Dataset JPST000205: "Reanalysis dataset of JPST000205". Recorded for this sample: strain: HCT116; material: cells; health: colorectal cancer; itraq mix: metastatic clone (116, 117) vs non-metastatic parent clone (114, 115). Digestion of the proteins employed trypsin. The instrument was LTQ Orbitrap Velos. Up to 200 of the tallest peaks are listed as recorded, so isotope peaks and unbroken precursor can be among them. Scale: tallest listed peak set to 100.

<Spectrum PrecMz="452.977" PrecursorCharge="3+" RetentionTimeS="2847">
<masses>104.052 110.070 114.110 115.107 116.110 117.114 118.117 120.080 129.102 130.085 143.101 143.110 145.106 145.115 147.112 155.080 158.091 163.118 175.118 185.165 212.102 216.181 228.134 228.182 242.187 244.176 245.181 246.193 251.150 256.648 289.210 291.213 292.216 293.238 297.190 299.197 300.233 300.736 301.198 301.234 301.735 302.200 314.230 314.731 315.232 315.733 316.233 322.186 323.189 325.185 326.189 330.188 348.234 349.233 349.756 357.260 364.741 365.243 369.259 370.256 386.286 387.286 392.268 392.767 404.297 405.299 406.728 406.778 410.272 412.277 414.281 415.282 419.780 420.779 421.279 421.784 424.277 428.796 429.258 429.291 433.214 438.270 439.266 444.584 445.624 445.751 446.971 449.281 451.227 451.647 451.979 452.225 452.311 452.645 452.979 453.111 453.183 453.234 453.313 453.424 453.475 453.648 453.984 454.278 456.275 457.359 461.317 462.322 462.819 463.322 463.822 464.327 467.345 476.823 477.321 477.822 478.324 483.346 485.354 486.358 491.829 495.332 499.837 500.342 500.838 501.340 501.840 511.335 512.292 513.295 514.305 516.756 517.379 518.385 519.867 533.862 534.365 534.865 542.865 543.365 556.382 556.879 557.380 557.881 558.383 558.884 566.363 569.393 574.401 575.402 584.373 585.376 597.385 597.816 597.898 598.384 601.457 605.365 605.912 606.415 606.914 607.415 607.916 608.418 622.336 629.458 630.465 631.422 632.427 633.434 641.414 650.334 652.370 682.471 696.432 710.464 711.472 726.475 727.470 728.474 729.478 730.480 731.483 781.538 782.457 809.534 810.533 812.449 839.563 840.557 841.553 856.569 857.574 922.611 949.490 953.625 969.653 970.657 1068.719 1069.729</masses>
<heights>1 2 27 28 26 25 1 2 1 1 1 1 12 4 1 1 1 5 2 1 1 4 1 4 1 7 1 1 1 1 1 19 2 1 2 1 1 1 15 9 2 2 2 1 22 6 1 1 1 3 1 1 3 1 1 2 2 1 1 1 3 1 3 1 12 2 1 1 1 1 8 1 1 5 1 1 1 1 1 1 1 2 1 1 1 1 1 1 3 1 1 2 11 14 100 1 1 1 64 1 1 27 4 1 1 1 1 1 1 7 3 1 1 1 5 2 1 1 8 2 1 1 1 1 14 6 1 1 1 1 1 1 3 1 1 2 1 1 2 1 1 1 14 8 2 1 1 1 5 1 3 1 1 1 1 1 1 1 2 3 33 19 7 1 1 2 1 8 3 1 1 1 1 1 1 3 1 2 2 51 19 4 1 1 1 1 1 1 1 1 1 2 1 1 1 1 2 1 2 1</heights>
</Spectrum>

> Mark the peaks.
291.213 is y1 +K[iTRAQ4plex], 404.297 is y2 +L, 517.379 is y3 +L, 574.401 is y4 +G, 631.422 is y5 +G, 728.474 is y6 +P, 364.741 is y6(2+), 500.838 is y7(2+) +K[iTRAQ4plex], 557.380 is y8(2+) +L, 244.176 is b1 +[iTRAQ4plex]-V, 357.260 is b2 +L, 629.458 is b3 +K[iTRAQ4plex], 315.232 is b3(2+), 392.268 is b5(2+) +PG, 840.557 is b6 +G, 420.779 is b6(2+), 953.625 is b7 +L, 477.321 is b7(2+), 533.862 is b8(2+) +L, 386.286 is y2-18, 216.181 is a1, 601.457 is a3, 446.971 is parent-18(3+), 452.979 is parent(3+), 155.080 is int PG, 212.102 is int PGG, 228.134 is int GGL, 325.185 is int PGGL, 370.256 is int K[iTRAQ4plex]P, 438.270 is int PGGLL, 483.346 is int LK[iTRAQ4plex]P, 145.106 is cleaved tag, 114.110 is reporter, 115.107 is reporter, 116.110 is reporter, 117.114 is reporter, 118.117 is reporter M+1, 245.181 is b1 M+1, 292.216 is y1 M+1, 315.733 is b3(2+) M+1, 316.233 is b3(2+) M+2, 326.189 is int PGGL M+1, 365.243 is y6(2+) M+1, 387.286 is y2-18 M+1, 392.767 is b5(2+) M+1, 405.299 is y2 M+1, 421.279 is b6(2+) M+1, 421.784 is b6(2+) M+2, 439.266 is int PGGLL M+1, 477.822 is b7(2+) M+1, 478.324 is b7(2+) M+2, 501.340 is y7(2+) M+1, 501.840 is y7(2+) M+2, 518.385 is y3 M+1, 534.365 is b8(2+) M+1, 534.865 is b8(2+) M+2, 557.881 is y8(2+) M+1, 558.383 is y8(2+) M+2, 558.884 is y8(2+) M+3, 575.402 is y4 M+1, 630.465 is b3 M+1, 632.427 is y5 M+1, 633.434 is y5 M+2, 729.478 is y6 M+1, 730.480 is y6 M+2, 731.483 is y6 M+3, 841.553 is b6 M+1

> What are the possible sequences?
1) [iTRAQ4plex]-VLK[iTRAQ4plex]PGGLLK[iTRAQ4plex] (prob. 99%)

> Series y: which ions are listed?
y1, y2, y3, y4, y5, y6, y7 and y8.